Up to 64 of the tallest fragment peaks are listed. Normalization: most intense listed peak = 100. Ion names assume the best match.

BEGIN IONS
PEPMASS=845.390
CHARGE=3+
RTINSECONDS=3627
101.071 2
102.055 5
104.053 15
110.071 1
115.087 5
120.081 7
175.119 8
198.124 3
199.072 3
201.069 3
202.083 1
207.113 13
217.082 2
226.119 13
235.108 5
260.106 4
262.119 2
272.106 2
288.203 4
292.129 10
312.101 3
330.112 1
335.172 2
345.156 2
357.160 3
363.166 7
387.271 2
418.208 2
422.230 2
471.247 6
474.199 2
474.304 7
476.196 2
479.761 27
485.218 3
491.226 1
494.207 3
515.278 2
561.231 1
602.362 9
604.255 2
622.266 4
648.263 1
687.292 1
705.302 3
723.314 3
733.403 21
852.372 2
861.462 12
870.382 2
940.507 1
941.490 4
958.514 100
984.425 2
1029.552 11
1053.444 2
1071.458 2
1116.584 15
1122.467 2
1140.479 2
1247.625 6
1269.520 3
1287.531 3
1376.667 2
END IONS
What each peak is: y1 at 175.12 | y2 at 288.20 | y3 at 387.27 | y4 at 474.30 | y5 at 602.36 | y6 at 733.40 | y7 at 861.46 | y8 at 958.51 | y8(2+) at 479.76 | y9 at 1029.55 | y9(2+) at 515.28 | y10 at 1116.58 | y11 at 1247.63 | y12 at 1376.67 | b2 at 235.11 | b3 at 292.13 | b4 at 363.17 | b5 at 494.21 | b6 at 622.27 | b7 at 723.31 | b8 at 870.38 | b9 at 984.43 | b10 at 1071.46 | b12 at 1287.53 | y7-18(2+) at 422.23 | y8-18 at 940.51 | y8-17 at 941.49 | y8-17(2+) at 471.25 | b4-18 at 345.16 | b5-18 at 476.20 | b6-18 at 604.26 | b7-18 at 705.30 | b8-18 at 852.37 | b10-18 at 1053.44 | b11-18 at 1140.48 | b12-18 at 1269.52 | a2 at 207.11 | a4 at 335.17 | PQ-28 internal at 198.12 | SE-18 internal at 199.07 | NS internal at 202.08 | SE internal at 217.08 | PQ internal at 226.12 | MQ internal at 260.11 | FN internal at 262.12 | PQM internal at 357.16 | PQMQ internal at 485.22 | QTFN internal at 491.23 | imm. Q at 101.07 | imm. E at 102.06 | imm. M at 104.05 | imm. F at 120.08
Call: SFGAMQTFNSSEMSAPQMQSVLR - almost certain
Modified residues: none
Chemical formula: C106H168N30O36S3
Backbone bonds with an ion: 21 of 22
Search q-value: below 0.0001
Stretches of unproven order: S1-F2

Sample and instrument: Digestion protease: trypsin. Fragment ions were generated by HCD.